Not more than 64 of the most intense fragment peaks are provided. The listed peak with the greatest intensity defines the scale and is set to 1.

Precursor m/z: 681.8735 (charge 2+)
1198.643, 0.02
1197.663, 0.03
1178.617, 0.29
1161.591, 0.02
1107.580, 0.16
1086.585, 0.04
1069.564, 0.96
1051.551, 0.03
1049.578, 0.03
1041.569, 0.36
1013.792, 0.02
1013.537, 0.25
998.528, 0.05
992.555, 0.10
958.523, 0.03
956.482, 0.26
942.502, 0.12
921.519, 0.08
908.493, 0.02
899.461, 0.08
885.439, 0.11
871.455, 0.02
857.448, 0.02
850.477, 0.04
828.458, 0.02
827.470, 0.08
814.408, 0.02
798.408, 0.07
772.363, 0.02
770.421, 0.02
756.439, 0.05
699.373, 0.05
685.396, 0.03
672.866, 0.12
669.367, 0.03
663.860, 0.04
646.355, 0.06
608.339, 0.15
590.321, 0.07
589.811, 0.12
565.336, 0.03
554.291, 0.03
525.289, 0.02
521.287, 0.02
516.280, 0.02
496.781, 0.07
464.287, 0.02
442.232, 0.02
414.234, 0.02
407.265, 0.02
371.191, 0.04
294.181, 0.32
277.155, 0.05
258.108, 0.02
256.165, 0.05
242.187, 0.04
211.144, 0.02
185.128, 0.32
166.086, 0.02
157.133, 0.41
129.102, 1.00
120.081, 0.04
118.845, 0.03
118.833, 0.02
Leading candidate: ALADAARETGLKF
Confidence: 99%
Modifications: none; Molecular formula: C60H99N17O19; Monoisotopic mass: 1361.7303 Da; Precursor error: +1.6 ppm; Bond coverage: 12 of 12; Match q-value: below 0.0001; Source protein: Large ribosomal subunit protein uL18 (rplR, B2UQM6); Residues: 108-120; Neutral mass: 1361.732 Da
Fragment annotation: 120.08 is imm(F); 157.13 is a2; 166.09 is y1; 185.13 is b2; 242.19 is LK internal; 256.17 is b3; 258.11 is ADA internal; 277.16 is y2-17; 294.18 is y2; 371.19 is b4; 407.27 is y3; 414.23 is a5; 442.23 is b5; 464.29 is y4; 496.78 is y9^2; 554.29 is y10^2; 565.34 is y5; 589.81 is y11^2; 590.32 is b12-18^2; 646.36 is y12^2; 669.37 is b7; 672.87 is precursor-18^2; 798.41 is b8; 850.48 is y7; 899.46 is b9; 921.52 is y8; 956.48 is b10; 992.56 is y9; 1041.57 is a11; 1051.55 is b11-18; 1069.56 is b11; 1107.58 is y10; 1161.59 is y11-17; 1178.62 is y11; 1197.66 is b12

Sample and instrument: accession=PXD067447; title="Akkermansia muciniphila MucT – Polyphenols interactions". organism=Akkermansia muciniphila ATCC BAA-835. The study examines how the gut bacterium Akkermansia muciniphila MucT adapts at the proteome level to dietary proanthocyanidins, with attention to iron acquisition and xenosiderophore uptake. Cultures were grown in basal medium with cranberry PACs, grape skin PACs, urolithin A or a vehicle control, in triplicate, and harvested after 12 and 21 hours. Recorded for this sample: strain: MucT (ATCC BAA-835); material: cells; medium: basal medium; treatment: vehicle control; time: 12 h. Digestion enzyme: trypsin. The spectra come from Orbitrap Exploris 480, and fragmentation was by HCD.